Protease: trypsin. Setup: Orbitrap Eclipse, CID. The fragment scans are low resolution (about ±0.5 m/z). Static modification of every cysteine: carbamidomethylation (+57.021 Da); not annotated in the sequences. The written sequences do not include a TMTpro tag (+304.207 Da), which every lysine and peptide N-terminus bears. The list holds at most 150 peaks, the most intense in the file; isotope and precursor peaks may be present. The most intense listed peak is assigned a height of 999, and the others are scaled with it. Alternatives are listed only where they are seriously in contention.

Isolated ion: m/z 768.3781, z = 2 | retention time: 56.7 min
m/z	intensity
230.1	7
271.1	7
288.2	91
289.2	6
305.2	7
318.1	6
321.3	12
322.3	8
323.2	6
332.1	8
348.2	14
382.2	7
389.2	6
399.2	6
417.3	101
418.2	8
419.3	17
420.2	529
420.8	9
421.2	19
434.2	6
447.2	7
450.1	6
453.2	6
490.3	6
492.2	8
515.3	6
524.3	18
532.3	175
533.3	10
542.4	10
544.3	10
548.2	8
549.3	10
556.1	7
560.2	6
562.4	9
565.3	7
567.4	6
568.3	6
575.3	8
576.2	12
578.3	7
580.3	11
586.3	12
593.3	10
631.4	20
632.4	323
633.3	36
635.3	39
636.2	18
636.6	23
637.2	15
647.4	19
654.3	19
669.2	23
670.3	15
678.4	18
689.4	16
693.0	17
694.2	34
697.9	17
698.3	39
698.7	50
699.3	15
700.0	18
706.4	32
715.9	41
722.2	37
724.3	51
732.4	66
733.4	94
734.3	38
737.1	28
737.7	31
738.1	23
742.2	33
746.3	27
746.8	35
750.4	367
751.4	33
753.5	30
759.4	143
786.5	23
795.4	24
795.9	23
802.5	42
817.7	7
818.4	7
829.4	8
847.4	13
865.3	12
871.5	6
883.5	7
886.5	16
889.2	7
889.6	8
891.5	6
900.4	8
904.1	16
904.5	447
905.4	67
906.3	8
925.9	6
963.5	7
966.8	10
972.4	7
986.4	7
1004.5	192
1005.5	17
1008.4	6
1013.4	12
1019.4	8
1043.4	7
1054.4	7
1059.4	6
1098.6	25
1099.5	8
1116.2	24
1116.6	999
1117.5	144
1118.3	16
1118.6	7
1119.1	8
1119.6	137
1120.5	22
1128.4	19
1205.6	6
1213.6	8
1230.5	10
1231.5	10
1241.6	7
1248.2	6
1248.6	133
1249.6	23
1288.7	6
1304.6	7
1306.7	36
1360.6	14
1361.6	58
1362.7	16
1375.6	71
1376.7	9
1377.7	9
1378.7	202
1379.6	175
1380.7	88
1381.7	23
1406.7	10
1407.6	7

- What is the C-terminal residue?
  Arginine, i.e. R.

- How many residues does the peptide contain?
  A total of 11 residues.

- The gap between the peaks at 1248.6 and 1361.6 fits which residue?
  The two peaks differ by 113.0; this matches leucine or isoleucine (L/I), residue mass 113.1.

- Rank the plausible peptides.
  DPDGLSDDELR [99%]

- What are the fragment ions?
  288.2 y2
417.3 y3
418.2 y3 iso1
420.2 b1
532.3 y4
533.3 y4 iso1
632.4 b3
633.3 b3 iso1
759.4 p-H2O^2+
802.5 b5
904.5 y8
905.4 y8 iso1
1004.5 b7
1005.5 b7 iso1
1098.6 y10-H2O
1116.6 y10
1117.5 y10 iso1
1119.6 b8
1120.5 b8 iso1
1248.6 b9
1249.6 b9 iso1
1361.6 b10
1362.7 b10 iso1

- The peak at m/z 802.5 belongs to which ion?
  m/z 802.5, ion b5, the first 5 residues (DPDGL), charge 1+.

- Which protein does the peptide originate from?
  ANTAR domain-containing protein (KY5_4391, A0A291QCH8), residues 142 to 152.